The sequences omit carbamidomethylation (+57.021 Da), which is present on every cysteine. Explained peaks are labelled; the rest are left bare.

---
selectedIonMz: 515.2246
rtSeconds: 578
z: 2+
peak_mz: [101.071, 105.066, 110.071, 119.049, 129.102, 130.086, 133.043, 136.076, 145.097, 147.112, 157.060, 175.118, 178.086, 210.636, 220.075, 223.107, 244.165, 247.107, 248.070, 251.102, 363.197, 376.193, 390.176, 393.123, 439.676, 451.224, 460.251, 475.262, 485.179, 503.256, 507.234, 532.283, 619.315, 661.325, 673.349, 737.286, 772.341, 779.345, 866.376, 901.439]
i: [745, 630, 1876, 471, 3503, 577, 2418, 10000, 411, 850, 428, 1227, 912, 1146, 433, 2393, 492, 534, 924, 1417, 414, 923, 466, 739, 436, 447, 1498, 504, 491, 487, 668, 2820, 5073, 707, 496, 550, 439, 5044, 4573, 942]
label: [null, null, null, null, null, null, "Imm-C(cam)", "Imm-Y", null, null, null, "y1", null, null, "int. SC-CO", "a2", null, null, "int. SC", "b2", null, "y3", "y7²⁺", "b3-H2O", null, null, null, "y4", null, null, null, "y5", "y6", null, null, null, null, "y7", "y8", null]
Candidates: {"YSCSGVNSR": "99%"}
Mods: only the fixed ones
Elemental formula: C40H64N14O16S
Calculated monoisotopic mass: 1028.4345 Da
Error: +0.1 ppm
Matched intensity: 66%
Bonds covered: 7 of 8
Protein match: Hemicentin-1-like (LOC116295559, A0A6P8I2Y8)
Residues: 1256-1264
Neutral mass: 1028.435 Da

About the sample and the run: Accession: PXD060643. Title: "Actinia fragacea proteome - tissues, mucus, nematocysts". Sampled organism(s): Actinia fragacea. Conditions of this sample: extract: SDT buffer protein extract, trypsin digest. Cleavage enzyme: trypsin. Spectrometer: Q Exactive HF.